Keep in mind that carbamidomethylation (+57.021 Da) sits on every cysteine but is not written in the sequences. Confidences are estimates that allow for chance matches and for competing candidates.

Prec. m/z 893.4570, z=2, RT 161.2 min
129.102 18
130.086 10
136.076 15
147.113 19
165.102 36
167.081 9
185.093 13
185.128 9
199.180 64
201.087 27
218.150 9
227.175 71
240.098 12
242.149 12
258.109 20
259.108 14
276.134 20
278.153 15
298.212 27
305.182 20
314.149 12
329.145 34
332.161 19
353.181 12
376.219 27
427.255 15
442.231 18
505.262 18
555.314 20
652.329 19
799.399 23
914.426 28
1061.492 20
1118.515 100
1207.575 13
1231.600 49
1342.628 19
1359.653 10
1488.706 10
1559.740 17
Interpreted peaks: y1 at 147.113 | y2 at 218.150 | y3 at 305.182 | y4 at 376.219 | y5 at 505.262 | y6 at 652.329 | y7 at 799.399 | y8 at 914.426 | y9 at 1061.492 | y10 at 1118.515 | y11 at 1231.600 | y12 at 1359.653 | y13 at 1488.706 | y14 at 1559.740 | b2 at 227.175 | b3 at 298.212 | b4 at 427.255 | b5 at 555.314 | y1-H2O at 129.102 | y1-NH3 at 130.086 | y12-NH3 at 1342.628 | a2 at 199.180 | LA internal at 185.128 | AE internal at 201.087 | EQ-H2O internal at 240.098 | QL internal at 242.149 | EQ internal at 258.109 | AEQ internal at 329.145 | LAEQ internal at 442.231
Suggested sequence: LLAEQLGFDFFEASAK [very high, 99%]
PTMs: none
Molecular formula: C84H124N18O25
Theoretical neutral mass: 1784.8985 Da
Intensity explained: 81%
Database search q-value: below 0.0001
Species: Mus musculus
Stretches of unproven order: none

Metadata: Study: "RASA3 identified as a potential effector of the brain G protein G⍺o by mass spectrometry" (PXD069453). The sample under study is from Mus musculus. Sample details: material: whole brain lysate immunoprecipitate; treatment: anti-Gαo IP, GTPγS; dose: 100 µM nucleotide; extract: gel plug in-gel tryptic digest. The digest was prepared with trypsin. Fragmentation was carried out by HCD, with Q Exactive Plus as the instrument.